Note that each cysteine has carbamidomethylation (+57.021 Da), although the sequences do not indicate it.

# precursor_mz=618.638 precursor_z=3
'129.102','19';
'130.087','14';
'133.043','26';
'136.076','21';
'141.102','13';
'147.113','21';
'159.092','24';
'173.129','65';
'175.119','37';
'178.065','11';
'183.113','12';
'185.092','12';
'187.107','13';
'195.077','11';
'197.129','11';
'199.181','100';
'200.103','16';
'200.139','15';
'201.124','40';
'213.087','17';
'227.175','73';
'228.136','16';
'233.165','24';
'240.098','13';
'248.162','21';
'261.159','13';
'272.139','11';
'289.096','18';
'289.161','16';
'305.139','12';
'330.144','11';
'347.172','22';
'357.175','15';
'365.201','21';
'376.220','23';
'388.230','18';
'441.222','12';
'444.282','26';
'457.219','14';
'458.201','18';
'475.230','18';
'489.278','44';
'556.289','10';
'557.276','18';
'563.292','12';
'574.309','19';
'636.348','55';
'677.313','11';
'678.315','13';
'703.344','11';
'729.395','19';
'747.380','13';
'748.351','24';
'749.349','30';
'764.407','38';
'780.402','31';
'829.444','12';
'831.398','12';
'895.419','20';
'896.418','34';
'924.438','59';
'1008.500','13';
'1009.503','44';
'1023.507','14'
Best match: QFAQVEQVCQFTVNR (confidence 0.99)
Monoisotopic mass: 1852.8890 Da
Intensity explained: 33%
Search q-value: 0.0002
Protein match: LYSozyme (lys-8, Q09975)
Observed mass: 1852.892 Da
Stretches of unproven order: Q1-A3, V5-E6
Assignments:
'129.102','19' (unknown);
'130.087','14' (unknown);
'133.043','26' (imm(C(cam)));
'136.076','21' (unknown);
'141.102','13' (unknown);
'147.113','21' (unknown);
'159.092','24' (unknown);
'173.129','65' (unknown);
'175.119','37' (y1);
'178.065','11' (unknown);
'183.113','12' (unknown);
'185.092','12' (unknown);
'187.107','13' (unknown);
'195.077','11' (unknown);
'197.129','11' (unknown);
'199.181','100' (unknown);
'200.103','16' (unknown);
'200.139','15' (unknown);
'201.124','40' (unknown);
'213.087','17' (unknown);
'227.175','73' (unknown);
'228.136','16' (unknown);
'233.165','24' (unknown);
'240.098','13' (unknown);
'248.162','21' (unknown);
'261.159','13' (unknown);
'272.139','11' (y2-NH3);
'289.096','18' (unknown);
'289.161','16' (y2);
'305.139','12' (unknown);
'330.144','11' (b3-NH3);
'347.172','22' (b3);
'357.175','15' (QVE internal);
'365.201','21' (unknown);
'376.220','23' (unknown);
'388.230','18' (y3);
'441.222','12' (unknown);
'444.282','26' (unknown);
'457.219','14' (b4-H2O);
'458.201','18' (b4-NH3);
'475.230','18' (b4);
'489.278','44' (y4);
'556.289','10' (b5-H2O);
'557.276','18' (b5-NH3);
'563.292','12' (unknown);
'574.309','19' (unknown);
'636.348','55' (y5);
'677.313','11' (unknown);
'678.315','13' (unknown);
'703.344','11' (b6);
'729.395','19' (unknown);
'747.380','13' (y6-NH3);
'748.351','24' (unknown);
'749.349','30' (unknown);
'764.407','38' (y6);
'780.402','31' (unknown);
'829.444','12' (unknown);
'831.398','12' (b7);
'895.419','20' (unknown);
'896.418','34' (unknown);
'924.438','59' (y7);
'1008.500','13' (unknown);
'1009.503','44' (unknown);
'1023.507','14' (y8)
Probably co-isolated: LILFADADGATK/2 at m/z 617.84, with y1 at 147.113 | b2 at 227.175 | y2 at 248.162 | y4 at 376.220 | y7 at 677.313 | y8 at 748.351 | y9 at 895.419 | y10 at 1008.500

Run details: Species in the dataset: Caenorhabditis elegans and Homo sapiens. Protease used: trypsin. The instrument was Q Exactive HF, and the fragmentation method was HCD.